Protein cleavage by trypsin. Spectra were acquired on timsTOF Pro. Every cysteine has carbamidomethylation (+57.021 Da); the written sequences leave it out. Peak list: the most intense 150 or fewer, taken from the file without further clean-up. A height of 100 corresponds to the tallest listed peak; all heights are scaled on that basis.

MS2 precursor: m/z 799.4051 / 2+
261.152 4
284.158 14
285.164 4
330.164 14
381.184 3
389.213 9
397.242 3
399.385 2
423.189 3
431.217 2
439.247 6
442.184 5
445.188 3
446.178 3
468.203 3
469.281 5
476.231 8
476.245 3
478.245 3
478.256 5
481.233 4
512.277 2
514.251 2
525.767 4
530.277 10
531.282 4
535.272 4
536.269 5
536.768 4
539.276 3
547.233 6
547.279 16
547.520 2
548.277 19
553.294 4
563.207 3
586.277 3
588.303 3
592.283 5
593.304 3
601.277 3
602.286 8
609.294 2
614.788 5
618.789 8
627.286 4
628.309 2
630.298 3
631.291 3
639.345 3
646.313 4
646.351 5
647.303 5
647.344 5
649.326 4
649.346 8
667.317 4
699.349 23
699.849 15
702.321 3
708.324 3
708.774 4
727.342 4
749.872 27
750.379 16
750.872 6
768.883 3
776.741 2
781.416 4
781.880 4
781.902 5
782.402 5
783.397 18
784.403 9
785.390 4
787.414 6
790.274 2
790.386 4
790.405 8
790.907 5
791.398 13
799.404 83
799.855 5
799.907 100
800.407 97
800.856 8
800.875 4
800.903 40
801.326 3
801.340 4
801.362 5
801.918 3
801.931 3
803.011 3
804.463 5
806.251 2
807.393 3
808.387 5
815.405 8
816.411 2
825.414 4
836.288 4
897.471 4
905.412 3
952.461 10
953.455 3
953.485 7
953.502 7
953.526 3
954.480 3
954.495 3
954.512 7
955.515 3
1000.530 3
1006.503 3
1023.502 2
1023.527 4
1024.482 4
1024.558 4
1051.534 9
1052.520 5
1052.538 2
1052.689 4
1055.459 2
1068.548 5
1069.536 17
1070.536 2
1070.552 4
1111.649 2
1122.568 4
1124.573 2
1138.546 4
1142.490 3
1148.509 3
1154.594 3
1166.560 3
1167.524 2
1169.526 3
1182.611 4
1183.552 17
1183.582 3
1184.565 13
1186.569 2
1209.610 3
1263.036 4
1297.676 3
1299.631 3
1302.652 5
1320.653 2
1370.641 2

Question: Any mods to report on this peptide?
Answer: Yes, it is modified: deamidation on N6.

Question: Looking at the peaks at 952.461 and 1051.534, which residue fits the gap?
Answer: The gap is 99.073, which matches valine (V), residue mass 99.068.

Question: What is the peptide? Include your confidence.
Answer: VTTLDN[Deamidated]GLHVASQNK
Confidence in the match: 99%

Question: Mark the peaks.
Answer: 261.152 is y2, 284.158 is b3-H2O, 285.164 is b3-H2O+i, 330.164 is TLD internal, 389.213 is y3, 397.242 is b4-H2O, 445.188 is TLDN[Deamidated] internal, 476.245 is y4, 512.277 is b5-H2O, 525.767 is y10-H2O(2+), 530.277 is b5, 531.282 is b5+i, 547.279 is y5, 592.283 is y11(2+), 627.286 is b6-H2O, 646.351 is y6, 699.349 is y13(2+), 699.849 is y13(2+)+i, 702.321 is b7, 749.872 is y14(2+), 750.379 is y14(2+)+i, 783.397 is y7, 784.403 is y7+i, 787.414 is a8, 790.405 is precursor-H2O(2+), 790.907 is precursor-H2O(2+)+i, 799.404 is precursor(2+), 799.907 is precursor(2+)+i, 800.407 is precursor(2+)+2i, 800.903 is precursor(2+)+3i, 815.405 is b8, 816.411 is b8+i, 952.461 is b9, 953.455 is b9+i, 953.526 is y9, 1051.534 is b10, 1052.538 is b10+i, 1068.548 is y10, 1122.568 is b11, 1166.560 is y11-NH3, 1183.582 is y11, 1209.610 is b12, 1320.653 is b13-NH3

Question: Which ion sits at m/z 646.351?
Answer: The peak at m/z 646.351 belongs to y6, i.e. the last 6 residues (VASQNK), charge 1+.

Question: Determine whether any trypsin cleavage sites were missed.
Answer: Zero.